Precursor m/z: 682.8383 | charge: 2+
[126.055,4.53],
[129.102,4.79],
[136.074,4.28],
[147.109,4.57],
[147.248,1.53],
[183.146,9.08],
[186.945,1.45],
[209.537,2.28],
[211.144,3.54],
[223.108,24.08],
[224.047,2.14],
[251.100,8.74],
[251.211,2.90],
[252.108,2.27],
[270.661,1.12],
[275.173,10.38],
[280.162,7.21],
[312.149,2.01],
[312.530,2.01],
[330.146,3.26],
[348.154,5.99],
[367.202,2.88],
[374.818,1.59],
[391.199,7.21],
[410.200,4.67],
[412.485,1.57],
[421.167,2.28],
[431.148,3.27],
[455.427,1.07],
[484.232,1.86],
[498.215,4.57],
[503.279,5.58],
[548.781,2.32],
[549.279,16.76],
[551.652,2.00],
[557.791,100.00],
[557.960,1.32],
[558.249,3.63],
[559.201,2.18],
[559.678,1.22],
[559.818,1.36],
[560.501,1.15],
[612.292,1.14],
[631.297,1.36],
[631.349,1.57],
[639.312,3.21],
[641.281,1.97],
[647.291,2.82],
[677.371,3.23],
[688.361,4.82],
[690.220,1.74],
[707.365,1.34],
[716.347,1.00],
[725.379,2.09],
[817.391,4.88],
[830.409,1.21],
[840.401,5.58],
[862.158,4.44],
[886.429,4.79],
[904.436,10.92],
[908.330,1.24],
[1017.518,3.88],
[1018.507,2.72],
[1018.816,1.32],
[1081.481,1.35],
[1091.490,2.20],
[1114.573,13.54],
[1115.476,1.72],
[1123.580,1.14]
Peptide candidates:
- SYPLSEGQLDQK, 0.99
Elemental formula: C59H93N15O22
Calculated monoisotopic mass: 1363.6620 Da
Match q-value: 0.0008
Taxon: Homo sapiens
Precursor neutral mass: 1363.662 Da
Specificity: one end was not made by the enzyme
Order not fixed by the main ion series: L9-D10, Q11-K12
Labelled peaks: y1-H2O at 129.102, Imm-Y at 136.074, internal-PL at 211.144, a2 at 223.108, b2 at 251.100, y2 at 275.173, b3-H2O at 330.146, b3 at 348.154, y4 at 503.279, y10-H2O++ at 548.781, y10-NH3++ at 549.279, y10++ at 557.791, y5 at 631.349, y11++ at 639.312, y6 at 688.361, y7 at 817.391, y8-H2O at 886.429, y8 at 904.436, y9 at 1017.518, y10 at 1114.573

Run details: Organism(s): Homo sapiens. Sample conditions: strain: HepaRG; material: differentiated HepaRG cells. The sample was digested using trypsin. MS instrument: 6550 iFunnel Q-TOF LC/MS.